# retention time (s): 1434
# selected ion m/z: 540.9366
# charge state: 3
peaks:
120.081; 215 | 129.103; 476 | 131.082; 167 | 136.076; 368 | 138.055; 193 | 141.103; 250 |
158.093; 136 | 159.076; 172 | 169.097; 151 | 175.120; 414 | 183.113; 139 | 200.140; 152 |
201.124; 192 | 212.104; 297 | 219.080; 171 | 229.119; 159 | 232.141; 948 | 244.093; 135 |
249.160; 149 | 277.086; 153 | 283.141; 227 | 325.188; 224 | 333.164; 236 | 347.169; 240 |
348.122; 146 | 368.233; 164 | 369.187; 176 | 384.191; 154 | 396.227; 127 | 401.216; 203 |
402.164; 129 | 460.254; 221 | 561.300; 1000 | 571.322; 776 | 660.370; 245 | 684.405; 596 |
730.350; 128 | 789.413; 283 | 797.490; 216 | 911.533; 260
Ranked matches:
  ASQDLVAM(+15.99)EVTLDGR | 0.99
Modifications: oxidation on M8
Chemical formula: C66H113N19O26S
Monoisotopic mass: 1619.7825 Da
Share of listed intensity explained: 38%
Bond coverage: 9 of 14
From protein: Uncharacterized protein (NITMOv2_4476, A0A0K2GIT2)
Protein's organism: Nitrospira moscoviensis
Neutral mass: 1619.788 Da
Assignments: 175.12 is y1; 232.14 is y2; 347.17 is y3; 460.25 is y4; 561.30 is y5; 660.37 is y6; 789.41 is y7; 159.08 is b2; 402.16 is b4; 158.09 is y1-NH3; 131.08 is a2; 348.12 is int. AM(+15.99)E
Likely interfering peptide: APNLLGLPER [z=2] - 169.10 is b2; 283.14 is b3; 396.23 is b4; 401.22 is y3; 571.32 is y5; 684.41 is y6; 797.49 is y7; 911.53 is y8

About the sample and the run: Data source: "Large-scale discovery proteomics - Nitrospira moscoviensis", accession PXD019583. Sample organism: Nitrospira moscoviensis. Experimental condition: strain: M-1; genome: NZ_CP011801.1; material: cells; medium: NOB mineral salts medium with nitrite; setting: membrane bioreactor, steady state; extract: membrane protein fraction (DDM solubilised). The proteins underwent trypsin digestion. Data were collected on Q Exactive.